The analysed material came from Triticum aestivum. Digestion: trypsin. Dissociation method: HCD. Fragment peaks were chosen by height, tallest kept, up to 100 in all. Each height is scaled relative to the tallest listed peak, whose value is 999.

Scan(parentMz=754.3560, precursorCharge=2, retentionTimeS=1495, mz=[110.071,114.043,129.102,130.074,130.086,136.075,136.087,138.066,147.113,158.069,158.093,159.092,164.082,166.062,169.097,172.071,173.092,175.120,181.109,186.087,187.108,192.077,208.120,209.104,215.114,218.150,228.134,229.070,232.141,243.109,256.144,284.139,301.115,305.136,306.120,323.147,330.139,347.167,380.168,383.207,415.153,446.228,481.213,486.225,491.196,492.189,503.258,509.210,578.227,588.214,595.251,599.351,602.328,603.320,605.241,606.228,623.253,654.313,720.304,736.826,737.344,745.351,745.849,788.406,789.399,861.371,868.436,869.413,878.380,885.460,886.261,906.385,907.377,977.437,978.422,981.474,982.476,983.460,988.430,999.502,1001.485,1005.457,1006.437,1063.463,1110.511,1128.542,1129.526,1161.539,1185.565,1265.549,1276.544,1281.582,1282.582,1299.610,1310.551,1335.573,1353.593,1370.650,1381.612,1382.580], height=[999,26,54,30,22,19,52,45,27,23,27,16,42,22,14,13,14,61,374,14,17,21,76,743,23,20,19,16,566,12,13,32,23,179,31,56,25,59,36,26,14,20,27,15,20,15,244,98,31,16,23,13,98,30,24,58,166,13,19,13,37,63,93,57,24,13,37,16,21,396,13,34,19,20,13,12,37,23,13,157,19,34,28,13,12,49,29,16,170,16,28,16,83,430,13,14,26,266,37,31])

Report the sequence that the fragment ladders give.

Precursor m/z 754.3560 at 2+ works out to 1506.697 Da neutral mass.

Beginning at water plus a proton (19.018), read the y ions from the C-terminus:
y1 175.120: +156.102 = R
y2 232.141: +57.021 = G
y3 347.167: +115.026 = D
y 503.258: +156.091 = a gap that may be R, or G + V (this step gives no order)
y 602.328: +99.070 = V
y 788.406: +186.078 = W
y 885.460: +97.054 = P
y 999.502: +114.042 = N
y 1128.542: +129.040 = E
y 1185.565: +57.023 = G
y 1299.610: +114.045 = N
y 1370.650: +71.040 = A
Taking the last y ion from MH+ leaves 137.05 = H

b ions: N-terminus first, starting mass one proton (1.007):
b2 209.104: +208.097 = a gap that may be A + H (this step gives no order)
b3 323.147: +114.043 = N
b4 380.168: +57.021 = G
b5 509.210: +129.042 = E
b6 623.253: +114.043 = N
b7 720.304: +97.051 = P
b8 906.385: +186.081 = W
b9 1005.457: +99.072 = V
b 1161.539: +156.082 = a gap that may be R, or G + V (this step gives no order)
How far from the last b ion to MH+ minus water? 328.16 = a gap (residues unknown)

Combined: HANGENPWV[156.082]DGR. These steps give only the mass of each gap.

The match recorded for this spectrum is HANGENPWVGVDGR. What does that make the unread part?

GV accounts for the 156.082 gap (calc. 156.090).
Peptide mass: 1506.696 Da (calculated).

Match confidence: confident, 99%
What each peak is: 110.071 -> imm(H), 158.093 -> y1-NH3, 159.092 -> imm(W), 172.071 -> int(NG), 175.120 -> y1, 181.109 -> a2, 186.087 -> int(AN), 209.104 -> b2, 215.114 -> y2-NH3, 232.141 -> y2, 243.109 -> int(ANG), 256.144 -> int(PW-CO), 284.139 -> int(PW), 301.115 -> int(NGE), 305.136 -> b3-H2O, 306.120 -> b3-NH3, 323.147 -> b3, 330.139 -> y3-NH3, 347.167 -> y3, 380.168 -> b4, 383.207 -> int(PWV), 481.213 -> a5, 491.196 -> b5-H2O, 492.189 -> b5-NH3, 503.258 -> y5, 509.210 -> b5, 602.328 -> y6, 605.241 -> b6-H2O, 606.228 -> b6-NH3, 623.253 -> b6, 720.304 -> b7, 745.351 -> precursor-H2O^2+, 745.849 -> precursor-NH3^2+, 788.406 -> y7, 868.436 -> y8-NH3, 885.460 -> y8, 906.385 -> b8, 982.476 -> y9-NH3, 988.430 -> b9-NH3, 999.502 -> y9, 1005.457 -> b9, 1128.542 -> y10, 1161.539 -> b11, 1185.565 -> y11, 1282.582 -> y12-NH3, 1299.610 -> y12, 1370.650 -> y13